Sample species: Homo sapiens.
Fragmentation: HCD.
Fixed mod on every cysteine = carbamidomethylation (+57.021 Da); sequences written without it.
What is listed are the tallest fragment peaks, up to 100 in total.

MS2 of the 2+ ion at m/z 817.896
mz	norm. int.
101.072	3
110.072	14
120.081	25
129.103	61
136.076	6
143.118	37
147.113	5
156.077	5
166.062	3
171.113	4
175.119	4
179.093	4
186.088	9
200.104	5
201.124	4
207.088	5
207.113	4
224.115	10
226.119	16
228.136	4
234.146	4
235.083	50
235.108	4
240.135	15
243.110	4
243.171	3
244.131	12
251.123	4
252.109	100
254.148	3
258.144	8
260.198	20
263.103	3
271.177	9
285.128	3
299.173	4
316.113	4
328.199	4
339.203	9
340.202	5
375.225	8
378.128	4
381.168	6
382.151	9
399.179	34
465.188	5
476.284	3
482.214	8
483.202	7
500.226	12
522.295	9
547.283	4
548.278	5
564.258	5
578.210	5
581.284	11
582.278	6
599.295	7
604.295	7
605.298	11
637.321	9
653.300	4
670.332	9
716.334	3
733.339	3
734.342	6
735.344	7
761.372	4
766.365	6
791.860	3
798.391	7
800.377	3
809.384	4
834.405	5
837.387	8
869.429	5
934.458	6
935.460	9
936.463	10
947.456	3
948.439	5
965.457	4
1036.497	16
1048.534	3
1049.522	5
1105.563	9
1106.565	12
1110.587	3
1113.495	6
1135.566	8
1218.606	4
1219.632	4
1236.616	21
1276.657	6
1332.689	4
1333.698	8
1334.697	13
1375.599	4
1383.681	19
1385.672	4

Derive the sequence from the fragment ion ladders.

From precursor m/z 817.896 and charge 2+, the neutral mass comes to 1633.777 Da.

y fragments, read from the C-terminus, starting with one water and one proton (19.018):
y2 260.198: +241.180 = a gap consistent with K + L/I
y3 375.225: +115.027 = D
y4 522.295: +147.070 = F
y5 637.321: +115.026 = D
y6 766.365: +129.044 = E
y8 965.457: +199.092 = a gap consistent with A + Q
y9 1036.497: +71.040 = A
y10 1135.566: +99.069 = V
y11 1236.616: +101.050 = T
y12 1383.681: +147.065 = F
Taking the last y ion from MH+ leaves 251.10 = a gap consistent with H + N

b series from the N-terminal end, starting value H+ (1.007):
b2 252.109: +251.102 = a gap consistent with H + N
b3 399.179: +147.070 = F
b4 500.226: +101.047 = T
b5 599.295: +99.069 = V
b6 670.332: +71.037 = A
b7 798.391: +128.059 = Q
b8 869.429: +71.038 = A
b10 1113.495: +244.066 = a gap consistent with D + E
b12 1375.599: +262.104 = a gap consistent with D + F
Gap between the last b ion and the whole peptide (MH+, less water): 241.18 = a gap consistent with K + L/I

Together the steps give [251.102 Da]FTVAQAEDFD[241.180 Da], with each open stretch written as its mass.

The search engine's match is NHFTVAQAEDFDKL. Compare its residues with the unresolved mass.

251.102 Da is NH, whose residues add up to 251.102.
241.180 Da is KL, whose residues add up to 241.179.
Calculated mass 1633.774 Da; observed 1633.777 Da.

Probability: 0.99
Fragment matches: imm Q 101.072, imm H 110.072, imm F 120.081, int VA-CO 143.118, int VA 171.113, int AQ 200.104, int TV 201.124, a2 224.115, b2-NH3 235.083, int DF-CO 235.108, y2-NH3 243.171, int DK 244.131, b2 252.109, y2 260.198, int DF 263.103, int VAQ 299.173, int AED 316.113, y3 375.225, int DFD 378.128, b3-H2O 381.168, b3-NH3 382.151, b3 399.179, b4-H2O 482.214, b4-NH3 483.202, b4 500.226, y4 522.295, b5-H2O 581.284, b5 599.295, y5 637.321, b6-NH3 653.300, b6 670.332, y6 766.365, b7 798.391, precursor-NH3(2+) 809.384, b8 869.429, y8-H2O 947.456, y8-NH3 948.439, y8 965.457, y9 1036.497, b10 1113.495, y10 1135.566, y11-H2O 1218.606, y11 1236.616, b12 1375.599, y12 1383.681